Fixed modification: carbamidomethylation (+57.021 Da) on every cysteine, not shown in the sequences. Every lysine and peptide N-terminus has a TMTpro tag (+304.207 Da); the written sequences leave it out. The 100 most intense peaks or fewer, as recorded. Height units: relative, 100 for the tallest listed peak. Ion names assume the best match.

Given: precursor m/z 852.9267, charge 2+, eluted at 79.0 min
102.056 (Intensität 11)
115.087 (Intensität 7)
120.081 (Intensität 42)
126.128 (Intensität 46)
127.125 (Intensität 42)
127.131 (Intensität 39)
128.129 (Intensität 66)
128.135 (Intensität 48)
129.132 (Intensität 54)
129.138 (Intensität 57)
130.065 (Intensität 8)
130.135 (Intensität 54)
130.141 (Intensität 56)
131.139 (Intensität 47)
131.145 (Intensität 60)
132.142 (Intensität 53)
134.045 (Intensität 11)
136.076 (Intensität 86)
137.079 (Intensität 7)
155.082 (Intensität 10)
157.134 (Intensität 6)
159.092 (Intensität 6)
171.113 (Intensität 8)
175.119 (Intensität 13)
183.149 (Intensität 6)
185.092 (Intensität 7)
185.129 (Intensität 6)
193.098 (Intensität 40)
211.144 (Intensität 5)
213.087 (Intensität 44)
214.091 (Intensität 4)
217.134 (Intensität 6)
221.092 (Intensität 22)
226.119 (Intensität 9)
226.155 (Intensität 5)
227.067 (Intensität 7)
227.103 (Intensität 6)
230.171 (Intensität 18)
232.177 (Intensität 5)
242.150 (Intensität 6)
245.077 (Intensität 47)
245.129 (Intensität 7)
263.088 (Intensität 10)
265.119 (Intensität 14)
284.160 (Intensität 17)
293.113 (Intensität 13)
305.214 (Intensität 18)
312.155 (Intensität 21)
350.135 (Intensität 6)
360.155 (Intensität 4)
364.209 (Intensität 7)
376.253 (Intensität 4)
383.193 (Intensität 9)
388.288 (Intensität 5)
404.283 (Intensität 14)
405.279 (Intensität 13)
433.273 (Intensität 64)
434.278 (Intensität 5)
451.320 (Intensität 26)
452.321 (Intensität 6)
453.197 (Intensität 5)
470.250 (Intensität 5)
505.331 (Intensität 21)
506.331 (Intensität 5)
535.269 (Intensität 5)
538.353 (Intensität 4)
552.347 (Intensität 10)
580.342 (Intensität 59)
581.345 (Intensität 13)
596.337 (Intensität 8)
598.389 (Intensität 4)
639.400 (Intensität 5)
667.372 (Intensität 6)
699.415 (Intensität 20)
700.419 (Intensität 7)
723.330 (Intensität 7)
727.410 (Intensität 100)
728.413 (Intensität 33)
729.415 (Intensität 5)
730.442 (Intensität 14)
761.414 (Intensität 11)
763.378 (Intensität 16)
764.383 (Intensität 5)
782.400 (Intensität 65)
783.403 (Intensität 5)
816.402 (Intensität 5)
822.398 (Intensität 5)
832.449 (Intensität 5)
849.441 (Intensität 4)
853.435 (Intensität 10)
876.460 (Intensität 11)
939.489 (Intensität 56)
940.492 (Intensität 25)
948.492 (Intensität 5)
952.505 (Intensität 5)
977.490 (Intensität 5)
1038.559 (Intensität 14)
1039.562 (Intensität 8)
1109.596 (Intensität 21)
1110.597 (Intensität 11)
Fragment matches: 102.056 imm(E), 120.081 imm(F), 126.128 tag reporter, 127.125 tag reporter, 127.131 tag reporter, 128.129 tag reporter, 128.135 tag reporter, 129.132 tag reporter, 129.138 tag reporter, 130.135 tag reporter, 130.141 tag reporter, 131.139 tag reporter, 131.145 tag reporter, 132.142 tag reporter, 136.076 imm(Y), 137.079 imm(Y) M+1, 157.134 internal AI-CO, 171.113 internal VA, 185.092 internal PD-CO, 185.129 internal AI, 193.098 internal GY-CO, 213.087 internal PD, 214.091 internal PD M+1, 217.134 internal FP-CO, 221.092 internal GY, 242.150 internal AIG, 245.077 y(2)-H2O, 245.129 internal FP, 263.088 y(2), 265.119 internal YE-CO, 293.113 internal YE, 305.214 intact tag, 312.155 internal PDV, 350.135 internal GYE, 360.155 internal FPD, 383.193 internal PDVA, 405.279 a(1), 433.273 b(1), 434.278 b(1) M+1, 552.347 a(2), 580.342 b(2), 581.345 b(2) M+1, 699.415 a(3), 700.419 a(3) M+1, 727.410 b(3), 728.413 b(3) M+1, 729.415 b(3) M+2, 939.489 b(5), 940.492 b(5) M+1, 1038.559 b(6), 1039.562 b(6) M+1, 1109.596 b(7), 1110.597 b(7) M+1
Suggested sequence: QFFPDVAIGYED
How sure: very high
Also possible: none close
PTMs: only the fixed ones | Theoretical neutral mass: 1703.8367 Da | Precursor error: +1.2 ppm | Neutral mass: 1703.839 Da

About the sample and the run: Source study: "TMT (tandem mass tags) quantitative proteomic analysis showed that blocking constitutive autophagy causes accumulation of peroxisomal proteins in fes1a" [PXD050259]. Sample species: Arabidopsis thaliana. The study asks how autophagy contributes to acquired thermotolerance in Arabidopsis lacking the HSP70 co-chaperone FES1a. atg7 and atg7 fes1a seedlings were heat-acclimated, exposed to lethal heat stress and allowed to recover for 24 h, with unstressed seedlings as controls, in three biological replicates. Proteomes were compared by TMT quantitative proteomics. The sample: material: seedlings; medium: MS solid medium. Digestion of the proteins employed trypsin. Instrument: Q Exactive HF; fragmentation: HCD.